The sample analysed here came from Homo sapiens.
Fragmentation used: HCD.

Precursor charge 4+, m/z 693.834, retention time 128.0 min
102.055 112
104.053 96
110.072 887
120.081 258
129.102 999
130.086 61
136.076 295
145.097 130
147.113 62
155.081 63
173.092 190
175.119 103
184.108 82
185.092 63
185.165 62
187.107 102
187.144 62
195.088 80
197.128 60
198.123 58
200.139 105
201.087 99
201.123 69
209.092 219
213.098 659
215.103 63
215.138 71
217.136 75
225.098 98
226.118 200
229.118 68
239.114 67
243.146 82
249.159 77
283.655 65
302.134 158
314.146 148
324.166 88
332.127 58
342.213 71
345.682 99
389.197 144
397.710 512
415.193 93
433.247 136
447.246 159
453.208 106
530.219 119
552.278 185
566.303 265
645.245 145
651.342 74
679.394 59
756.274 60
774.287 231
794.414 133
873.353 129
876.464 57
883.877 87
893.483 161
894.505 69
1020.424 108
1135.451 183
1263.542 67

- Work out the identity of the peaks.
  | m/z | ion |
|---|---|
| 213.098 | y2 |
| 314.146 | y3 |
| 415.193 | y4 |
| 530.219 | y5 |
| 645.245 | y6 |
| 774.287 | y7 |
| 873.353 | y8 |
| 1020.424 | y9 |
| 1135.451 | y10 |
| 1263.542 | y11 |
| 883.877 | y16^2+ |
| 243.146 | b2 |
| 342.213 | b3 |
| 566.303 | b5 |
| 283.655 | b5^2+ |
| 679.394 | b6 |
| 794.414 | b7 |
| 397.710 | b7^2+ |
| 893.483 | b8 |
| 447.246 | b8^2+ |
| 195.088 | y2-H2O |
| 756.274 | y7-H2O |
| 226.118 | b2-NH3 |
| 389.197 | b7-NH3^2+ |
| 876.464 | b8-NH3 |
| 145.097 | internal-TA-CO |
| 155.081 | internal-TA-H2O |
| 173.092 | internal-TA |
| 187.107 | internal-VS |
| 187.144 | internal-IT-CO |
| 197.128 | internal-IT-H2O |
| 200.139 | internal-AK |
| 201.087 | internal-AE |
| 201.123 | internal-ID-CO |
| 215.103 | internal-DV |
| 215.138 | internal-IT |
| 225.098 | internal-SH |
| 229.118 | internal-ID |
| 239.114 | internal-TH |
| 302.134 | internal-TAE |
| 324.166 | internal-VSH |
| 332.127 | internal-AEM |
| 453.208 | internal-SHID |
| 102.055 | immonium E |
| 104.053 | immonium M |
| 110.072 | immonium H |
| 120.081 | immonium F |

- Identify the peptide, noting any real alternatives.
  NKVSHIDVITAEMAKDFVEDDTTHG
Assignment confidence: 99%
Competing matches: none found

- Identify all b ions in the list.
  b2, b3, b5, b6, b7 and b8.

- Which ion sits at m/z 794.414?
  Identity of m/z 794.414: b7 - the first 7 residues (NKVSHID), charge 1+.

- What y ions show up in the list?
  y2, y3, y4, y5, y6, y7, y8, y9, y10, y11 and y16.

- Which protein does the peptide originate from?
  Structural maintenance of chromosomes protein 3 (SMC3, Q9UQE7), residues 1193 to 1217.